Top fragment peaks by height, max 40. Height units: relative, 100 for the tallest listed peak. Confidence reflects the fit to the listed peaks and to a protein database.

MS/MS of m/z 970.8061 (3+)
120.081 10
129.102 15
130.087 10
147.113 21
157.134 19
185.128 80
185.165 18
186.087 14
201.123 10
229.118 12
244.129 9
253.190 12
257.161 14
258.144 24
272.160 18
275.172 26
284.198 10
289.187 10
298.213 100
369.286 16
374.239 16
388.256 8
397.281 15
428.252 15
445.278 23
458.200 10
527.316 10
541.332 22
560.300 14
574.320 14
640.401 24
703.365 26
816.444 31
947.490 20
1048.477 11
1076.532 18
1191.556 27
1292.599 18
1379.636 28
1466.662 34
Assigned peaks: none made
Possible identities: unknown
Measured neutral mass: 2909.396 Da

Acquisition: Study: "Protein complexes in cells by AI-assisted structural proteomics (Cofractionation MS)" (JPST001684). Origin (species): Bacillus subtilis subsp. subtilis str. 168. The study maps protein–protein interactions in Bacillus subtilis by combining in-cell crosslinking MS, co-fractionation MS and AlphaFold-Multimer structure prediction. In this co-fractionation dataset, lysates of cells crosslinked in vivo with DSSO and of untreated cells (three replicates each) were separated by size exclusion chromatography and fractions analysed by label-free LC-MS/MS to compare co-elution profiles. The sample: strain: 168. The protein sample was treated with trypsin for digestion. The data come from Q Exactive.